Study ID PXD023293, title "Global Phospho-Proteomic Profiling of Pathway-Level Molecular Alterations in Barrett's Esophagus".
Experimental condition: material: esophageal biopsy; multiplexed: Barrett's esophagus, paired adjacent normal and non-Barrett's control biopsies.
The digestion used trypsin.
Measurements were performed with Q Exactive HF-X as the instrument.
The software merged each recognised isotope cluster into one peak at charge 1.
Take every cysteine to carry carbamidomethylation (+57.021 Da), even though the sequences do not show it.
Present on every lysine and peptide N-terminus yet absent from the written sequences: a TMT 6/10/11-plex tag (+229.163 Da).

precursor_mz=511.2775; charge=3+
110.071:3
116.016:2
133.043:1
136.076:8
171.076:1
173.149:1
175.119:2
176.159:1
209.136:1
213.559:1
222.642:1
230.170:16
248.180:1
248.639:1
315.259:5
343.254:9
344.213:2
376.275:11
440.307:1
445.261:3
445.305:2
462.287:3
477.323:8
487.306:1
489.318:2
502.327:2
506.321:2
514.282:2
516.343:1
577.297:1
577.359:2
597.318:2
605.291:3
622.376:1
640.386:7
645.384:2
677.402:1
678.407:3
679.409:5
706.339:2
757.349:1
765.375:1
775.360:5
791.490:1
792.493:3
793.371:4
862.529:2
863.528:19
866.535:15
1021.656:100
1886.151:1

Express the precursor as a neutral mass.
1530.811 Da, the result of (m/z minus 1.00728) times 3.

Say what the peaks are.
230.170,cleaved tag
376.275,y1
477.323,y2
136.076,immonium Y
640.386,y3
775.360,b5-H2O
793.371,b5
445.261,b2
605.291,b3
706.339,b4
344.213,b1
577.297,a3
622.376,y3-H2O
765.375,a5
133.043,immonium C(cam)

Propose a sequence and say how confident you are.
NTCTSVYTK
Match confidence: almost certain